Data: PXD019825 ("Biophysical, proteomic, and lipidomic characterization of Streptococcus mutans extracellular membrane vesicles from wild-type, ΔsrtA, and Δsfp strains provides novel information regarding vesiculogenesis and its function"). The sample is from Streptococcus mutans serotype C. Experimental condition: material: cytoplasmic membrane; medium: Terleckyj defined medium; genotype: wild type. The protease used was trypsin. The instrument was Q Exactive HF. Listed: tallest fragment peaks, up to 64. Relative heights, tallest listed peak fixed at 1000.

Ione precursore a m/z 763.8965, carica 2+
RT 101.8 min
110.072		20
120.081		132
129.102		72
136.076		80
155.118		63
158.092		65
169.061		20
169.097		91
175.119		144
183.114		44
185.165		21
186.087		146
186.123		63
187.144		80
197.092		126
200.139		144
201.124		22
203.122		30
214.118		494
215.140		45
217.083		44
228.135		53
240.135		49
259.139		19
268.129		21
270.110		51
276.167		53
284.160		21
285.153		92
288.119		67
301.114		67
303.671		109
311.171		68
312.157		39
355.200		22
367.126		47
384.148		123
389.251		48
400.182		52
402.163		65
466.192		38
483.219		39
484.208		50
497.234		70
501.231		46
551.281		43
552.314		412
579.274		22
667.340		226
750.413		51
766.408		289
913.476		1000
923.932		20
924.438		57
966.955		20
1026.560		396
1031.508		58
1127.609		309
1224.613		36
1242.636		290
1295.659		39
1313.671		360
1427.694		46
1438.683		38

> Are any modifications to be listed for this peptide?
No.

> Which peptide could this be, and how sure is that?
VNADTIFVDYLTR [99%]

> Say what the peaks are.
F immonium = 120.081, Y immonium = 136.076, y1-NH3 = 158.092, y1 = 175.119, int(NA) = 186.087, a2 = 186.123, int(TI-CO) = 187.144, b2-NH3 = 197.092, b2 = 214.118, int(TI) = 215.140, int(DT) = 217.083, y2-NH3 = 259.139, b3-NH3 = 268.129, int(ADT-H2O) = 270.110, y2 = 276.167, b3 = 285.153, int(ADT) = 288.119, int(NAD) = 301.114, y3 = 389.251, b4 = 400.182, int(NADT) = 402.163, b5-H2O = 483.219, b5-NH3 = 484.208, b5 = 501.231, y4 = 552.314, y5 = 667.340, y6 = 766.408, y7 = 913.476, y8 = 1026.560, y9 = 1127.609, y10-H2O = 1224.613, y10 = 1242.636, y11-H2O = 1295.659, y11 = 1313.671

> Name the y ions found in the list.
y1, y2, y3, y4, y5, y6, y7, y8, y9, y10 and y11.